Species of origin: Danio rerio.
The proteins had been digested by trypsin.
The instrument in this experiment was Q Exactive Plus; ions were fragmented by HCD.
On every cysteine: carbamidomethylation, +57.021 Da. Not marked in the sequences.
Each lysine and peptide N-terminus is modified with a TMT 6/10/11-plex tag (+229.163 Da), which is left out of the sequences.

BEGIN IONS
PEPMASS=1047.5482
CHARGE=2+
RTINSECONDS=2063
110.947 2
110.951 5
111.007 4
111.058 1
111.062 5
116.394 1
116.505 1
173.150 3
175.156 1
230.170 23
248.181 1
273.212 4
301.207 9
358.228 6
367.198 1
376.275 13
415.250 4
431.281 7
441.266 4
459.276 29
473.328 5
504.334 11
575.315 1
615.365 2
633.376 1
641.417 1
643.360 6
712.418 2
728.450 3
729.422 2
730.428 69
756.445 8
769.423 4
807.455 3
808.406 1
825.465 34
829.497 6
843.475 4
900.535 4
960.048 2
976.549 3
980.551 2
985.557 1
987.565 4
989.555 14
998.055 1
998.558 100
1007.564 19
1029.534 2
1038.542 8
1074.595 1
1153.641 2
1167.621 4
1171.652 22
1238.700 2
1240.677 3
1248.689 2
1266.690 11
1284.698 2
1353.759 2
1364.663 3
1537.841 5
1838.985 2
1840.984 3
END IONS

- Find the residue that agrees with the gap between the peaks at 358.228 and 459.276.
  A difference of 101.048 is observed; it matches threonine (T), residue mass 101.048.

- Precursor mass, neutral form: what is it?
  The calculation (m/z − 1.00728) × 2 returns 2093.082 Da.

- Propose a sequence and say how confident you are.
  AGTPSLS[Phospho]PSSAVPEQK [secure]

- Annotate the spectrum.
  376.275 → y1
504.334 → y2
633.376 → y3
730.428 → y4
829.497 → y5
900.535 → y6
987.565 → y7
1074.595 → y8
1171.652 → y9
301.207 → b1
358.228 → b2
459.276 → b3
643.360 → b5
756.445 → b6
1364.663 → b12
615.365 → y3-H2O
712.418 → y4-H2O
1153.641 → y9-H2O
1240.677 → y10-H3PO4
1353.759 → y11-H3PO4
1537.841 → y13-H3PO4
769.423 → y13-H3PO4²⁺
441.266 → b3-H2O
825.465 → b7-H3PO4
1167.621 → b11-H3PO4
1266.690 → b12-H3PO4
273.212 → a1
431.281 → a3
728.450 → a6
998.558 → precursor-H3PO4²⁺
1038.542 → precursor-H2O²⁺
230.170 → whole tag